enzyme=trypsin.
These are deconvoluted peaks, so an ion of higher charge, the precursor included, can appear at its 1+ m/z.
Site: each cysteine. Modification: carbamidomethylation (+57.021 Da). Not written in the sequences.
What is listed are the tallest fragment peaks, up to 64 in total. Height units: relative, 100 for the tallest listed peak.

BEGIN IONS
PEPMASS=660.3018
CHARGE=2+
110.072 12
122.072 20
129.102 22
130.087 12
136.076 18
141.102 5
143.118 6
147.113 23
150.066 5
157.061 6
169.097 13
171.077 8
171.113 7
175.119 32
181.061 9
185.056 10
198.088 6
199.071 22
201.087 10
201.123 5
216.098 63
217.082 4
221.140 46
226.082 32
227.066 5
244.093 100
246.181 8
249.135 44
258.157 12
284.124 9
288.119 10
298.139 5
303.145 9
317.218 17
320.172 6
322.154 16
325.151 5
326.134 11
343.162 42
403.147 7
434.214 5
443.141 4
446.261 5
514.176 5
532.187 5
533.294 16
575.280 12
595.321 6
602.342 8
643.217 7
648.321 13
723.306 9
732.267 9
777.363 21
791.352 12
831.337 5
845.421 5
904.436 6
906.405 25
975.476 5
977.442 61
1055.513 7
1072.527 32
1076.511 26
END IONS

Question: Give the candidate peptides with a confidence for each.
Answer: NEVAEEDSEAVK
Conf.: 99%
Other candidates: -

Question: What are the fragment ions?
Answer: y1-H2O+ = 129.102; y1-NH3+ = 130.087; internal-VA-CO = 143.118; y1+ = 147.113; internal-VA = 171.113; internal-SE-H2O = 199.071; internal-AE = 201.087; a2+ = 216.098; internal-SE = 217.082; b2-H2O+ = 226.082; b2-NH3+ = 227.066; b2+ = 244.093; y2+ = 246.181; internal-SEA = 288.119; y3+ = 317.218; b3-H2O+ = 325.151; b3-NH3+ = 326.134; b3+ = 343.162; internal-DSEA = 403.147; y4+ = 446.261; y5+ = 533.294; y6+ = 648.321; y7+ = 777.363; y8+ = 906.405; y9+ = 977.442; y10+ = 1076.511

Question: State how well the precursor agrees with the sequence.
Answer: The calculated m/z comes out at 660.3017, for an error of +0.1 ppm.

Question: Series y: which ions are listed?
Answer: y1, y2, y3, y4, y5, y6, y7, y8, y9 and y10.

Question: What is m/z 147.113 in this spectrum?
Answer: The peak at m/z 147.113 comes from y1+, that is, the last residue (K), charge 1+.

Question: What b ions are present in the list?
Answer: b2 and b3.